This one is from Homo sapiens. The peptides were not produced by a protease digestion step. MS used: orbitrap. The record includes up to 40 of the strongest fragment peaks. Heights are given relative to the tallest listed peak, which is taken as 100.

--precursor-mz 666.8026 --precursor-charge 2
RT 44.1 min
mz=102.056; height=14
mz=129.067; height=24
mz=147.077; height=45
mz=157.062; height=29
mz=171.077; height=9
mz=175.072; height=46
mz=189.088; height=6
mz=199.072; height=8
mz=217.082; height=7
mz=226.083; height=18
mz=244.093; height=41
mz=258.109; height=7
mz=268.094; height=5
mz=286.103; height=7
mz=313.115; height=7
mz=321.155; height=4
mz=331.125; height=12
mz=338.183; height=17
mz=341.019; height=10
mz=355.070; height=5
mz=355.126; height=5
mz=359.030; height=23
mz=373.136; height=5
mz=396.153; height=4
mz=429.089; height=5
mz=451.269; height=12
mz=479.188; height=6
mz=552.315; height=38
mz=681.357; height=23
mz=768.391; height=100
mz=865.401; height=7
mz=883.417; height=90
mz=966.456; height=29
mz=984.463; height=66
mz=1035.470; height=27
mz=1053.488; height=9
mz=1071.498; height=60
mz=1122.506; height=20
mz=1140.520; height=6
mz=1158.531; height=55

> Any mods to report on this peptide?
Negative.

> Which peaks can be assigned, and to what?
338.183 -> y2 +RY; 451.269 -> y3 +L; 552.315 -> y4 +T; 681.357 -> y5 +E; 768.391 -> y6 +S; 883.417 -> y7 +D; 984.463 -> y8 +T; 1071.498 -> y9 +S; 1158.531 -> y10 +S; 175.072 -> b2 +SS; 321.155 -> y2-NH3; 865.401 -> y7-H2O; 966.456 -> y8-H2O; 1053.488 -> y9-H2O; 1140.520 -> y10-H2O; 157.062 -> b2-H2O; 244.093 -> b3-H2O; 331.125 -> b4-H2O; 147.077 -> a2; 171.077 -> ST-H2O internal; 189.088 -> ST internal; 199.072 -> TD-H2O internal; 217.082 -> TD internal; 102.056 -> Imm-E

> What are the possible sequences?
SSSSTDSETLRY [99%]

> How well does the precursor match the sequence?
The computed m/z is 666.7993; the error is therefore +4.9 ppm.

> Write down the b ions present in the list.
b2.

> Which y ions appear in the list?
y2, y3, y4, y5, y6, y7, y8, y9 and y10.

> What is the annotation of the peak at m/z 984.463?
Peak m/z 984.463 -> y8: the last 8 residues (TDSETLRY), charge 1+.